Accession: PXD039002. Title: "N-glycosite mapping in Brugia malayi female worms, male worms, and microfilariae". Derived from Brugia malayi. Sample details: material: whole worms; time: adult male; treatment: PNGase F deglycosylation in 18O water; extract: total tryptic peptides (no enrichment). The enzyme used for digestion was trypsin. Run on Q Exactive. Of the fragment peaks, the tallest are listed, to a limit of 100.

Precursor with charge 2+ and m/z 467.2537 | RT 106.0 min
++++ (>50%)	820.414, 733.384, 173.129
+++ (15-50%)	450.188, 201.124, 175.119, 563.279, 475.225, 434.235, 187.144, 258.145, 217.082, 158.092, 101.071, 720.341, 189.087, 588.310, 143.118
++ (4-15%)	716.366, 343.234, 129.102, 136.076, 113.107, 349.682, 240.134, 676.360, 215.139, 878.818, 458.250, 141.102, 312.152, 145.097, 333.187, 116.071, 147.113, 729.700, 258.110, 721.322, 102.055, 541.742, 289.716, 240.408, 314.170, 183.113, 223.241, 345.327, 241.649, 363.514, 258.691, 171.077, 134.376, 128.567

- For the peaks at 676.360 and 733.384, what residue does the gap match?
  With a residue mass of 57.021, glycine (G) matches the gap of 57.024.

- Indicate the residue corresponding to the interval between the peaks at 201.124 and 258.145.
  Observed 57.021, residue mass 57.021, matched to glycine (G).

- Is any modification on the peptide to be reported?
  No reportable modification.

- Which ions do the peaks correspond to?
  - 175.119: y1
- 333.187: y3
- 434.235: y4
- 563.279: y5
- 676.360: y6
- 733.384: y7
- 820.414: y8
- 201.124: b2
- 258.145: b3
- 158.092: y1-NH3
- 183.113: b2-H2O
- 240.134: b3-H2O
- 173.129: a2
- 458.250: p-H2O^2+
- 171.077: internal-TS-H2O
- 189.087: internal-TS
- 102.055: imm E

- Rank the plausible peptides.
  #1 ISGLETSAR 99%

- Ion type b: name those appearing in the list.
  b2 and b3.